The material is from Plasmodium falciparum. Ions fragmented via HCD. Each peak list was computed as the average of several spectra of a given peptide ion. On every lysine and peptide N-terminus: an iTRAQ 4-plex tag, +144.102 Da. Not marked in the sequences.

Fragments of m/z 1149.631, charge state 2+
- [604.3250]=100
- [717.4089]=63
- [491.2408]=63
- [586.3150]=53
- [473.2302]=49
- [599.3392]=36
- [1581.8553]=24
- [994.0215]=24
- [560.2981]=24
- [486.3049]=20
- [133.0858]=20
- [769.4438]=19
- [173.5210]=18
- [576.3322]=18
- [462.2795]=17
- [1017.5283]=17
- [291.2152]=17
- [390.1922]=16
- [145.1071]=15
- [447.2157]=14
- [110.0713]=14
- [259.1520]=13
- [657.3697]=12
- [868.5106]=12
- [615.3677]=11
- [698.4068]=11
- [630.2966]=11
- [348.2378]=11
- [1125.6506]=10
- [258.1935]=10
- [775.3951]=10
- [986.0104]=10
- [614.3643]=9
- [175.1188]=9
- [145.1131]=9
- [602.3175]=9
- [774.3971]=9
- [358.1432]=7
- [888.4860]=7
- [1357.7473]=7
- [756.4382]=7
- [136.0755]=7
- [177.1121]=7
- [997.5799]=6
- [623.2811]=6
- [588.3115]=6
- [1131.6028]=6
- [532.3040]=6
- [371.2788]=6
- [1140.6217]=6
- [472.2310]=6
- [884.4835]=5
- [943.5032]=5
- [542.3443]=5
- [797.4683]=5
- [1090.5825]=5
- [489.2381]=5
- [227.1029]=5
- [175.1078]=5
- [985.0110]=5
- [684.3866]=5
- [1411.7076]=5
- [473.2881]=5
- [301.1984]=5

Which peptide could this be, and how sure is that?
NMTIIPEMVGSIVAVHNGK (high)

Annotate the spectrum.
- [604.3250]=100 b4
- [717.4089]=63 b5
- [491.2408]=63 b3
- [586.3150]=53 b4-18
- [473.2302]=49 b3-18
- [599.3392]=36 y4
- [1581.8553]=24 y14
- [994.0215]=24 none
- [560.2981]=24 none
- [486.3049]=20 none
- [133.0858]=20 none
- [769.4438]=19 y6
- [173.5210]=18 none
- [576.3322]=18 a4
- [462.2795]=17 y3
- [1017.5283]=17 none
- [291.2152]=17 y1
- [390.1922]=16 b2
- [145.1071]=15 cleaved tag
- [447.2157]=14 none
- [110.0713]=14 Imm-H
- [259.1520]=13 b1
- [657.3697]=12 none
- [868.5106]=12 y7
- [615.3677]=11 none
- [698.4068]=11 y5
- [630.2966]=11 none
- [348.2378]=11 y2
- [1125.6506]=10 y10
- [258.1935]=10 none
- [775.3951]=10 none
- [986.0104]=10 none
- [614.3643]=9 none
- [175.1188]=9 none
- [145.1131]=9 none
- [602.3175]=9 none
- [774.3971]=9 none
- [358.1432]=7 internal-PEM
- [888.4860]=7 none
- [1357.7473]=7 none
- [756.4382]=7 none
- [136.0755]=7 none
- [177.1121]=7 none
- [997.5799]=6 none
- [623.2811]=6 none
- [588.3115]=6 none
- [1131.6028]=6 none
- [532.3040]=6 none
- [371.2788]=6 none
- [1140.6217]=6 parent-18(2+)
- [472.2310]=6 none
- [884.4835]=5 none
- [943.5032]=5 b7
- [542.3443]=5 none
- [797.4683]=5 none
- [1090.5825]=5 none
- [489.2381]=5 none
- [227.1029]=5 internal-PE
- [175.1078]=5 none
- [985.0110]=5 none
- [684.3866]=5 none
- [1411.7076]=5 none
- [473.2881]=5 none
- [301.1984]=5 none